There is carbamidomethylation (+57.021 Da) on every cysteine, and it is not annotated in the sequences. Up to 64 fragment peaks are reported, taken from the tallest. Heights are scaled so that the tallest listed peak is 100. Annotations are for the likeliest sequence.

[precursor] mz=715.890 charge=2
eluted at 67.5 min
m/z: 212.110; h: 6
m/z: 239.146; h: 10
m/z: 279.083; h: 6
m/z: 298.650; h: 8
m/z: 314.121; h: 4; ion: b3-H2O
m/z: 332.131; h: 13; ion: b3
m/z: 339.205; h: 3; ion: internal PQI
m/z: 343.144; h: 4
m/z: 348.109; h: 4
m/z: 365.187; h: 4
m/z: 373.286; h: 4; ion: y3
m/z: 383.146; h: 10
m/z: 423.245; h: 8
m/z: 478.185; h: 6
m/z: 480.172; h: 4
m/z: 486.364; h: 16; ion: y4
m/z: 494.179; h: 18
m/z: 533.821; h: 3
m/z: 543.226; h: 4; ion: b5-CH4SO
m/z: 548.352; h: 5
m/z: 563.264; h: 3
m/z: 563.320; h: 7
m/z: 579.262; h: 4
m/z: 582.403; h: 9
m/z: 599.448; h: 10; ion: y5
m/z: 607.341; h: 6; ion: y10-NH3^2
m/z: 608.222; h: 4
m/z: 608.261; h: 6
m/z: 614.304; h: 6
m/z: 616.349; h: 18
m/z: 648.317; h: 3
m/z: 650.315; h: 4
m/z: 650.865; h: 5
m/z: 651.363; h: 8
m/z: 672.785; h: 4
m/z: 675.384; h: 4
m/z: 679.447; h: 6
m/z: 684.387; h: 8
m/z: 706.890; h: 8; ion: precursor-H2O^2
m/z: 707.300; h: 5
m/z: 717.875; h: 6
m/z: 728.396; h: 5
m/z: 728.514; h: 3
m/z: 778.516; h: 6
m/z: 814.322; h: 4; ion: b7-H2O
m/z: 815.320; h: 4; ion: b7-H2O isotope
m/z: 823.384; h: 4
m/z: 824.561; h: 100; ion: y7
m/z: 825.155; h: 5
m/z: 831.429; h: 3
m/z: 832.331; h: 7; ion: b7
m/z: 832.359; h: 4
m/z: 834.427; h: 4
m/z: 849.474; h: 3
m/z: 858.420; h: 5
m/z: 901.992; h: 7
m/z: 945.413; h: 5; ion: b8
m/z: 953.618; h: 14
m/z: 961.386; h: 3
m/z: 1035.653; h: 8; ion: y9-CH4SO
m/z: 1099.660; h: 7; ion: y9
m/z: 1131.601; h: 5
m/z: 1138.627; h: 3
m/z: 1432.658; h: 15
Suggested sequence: [+42.0106]-ASMM[+15.9949]QPQIILLK (90%)
PTMs: acetylation on the N-terminus and oxidation on M4; Chemical formula: C63H111N15O18S2; Cleavages seen: 5 of 11; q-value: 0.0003; Protein's organism: Arabidopsis thaliana; Residues the ladder does not order: A1-M3, M4-Q5, P6-Q7, L10-K12

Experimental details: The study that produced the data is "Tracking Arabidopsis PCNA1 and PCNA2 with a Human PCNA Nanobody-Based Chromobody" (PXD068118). The sample was obtained from Arabidopsis thaliana. Experimental condition: material: flower buds; genotype: pPCNA1-PCNA1-TagRFP expressing; treatment: pull-down with RFP-Trap; extract: formaldehyde cross-linked RFP-Trap immunoprecipitate. The digest was prepared with trypsin. The peptides were measured on timsTOF Pro 2.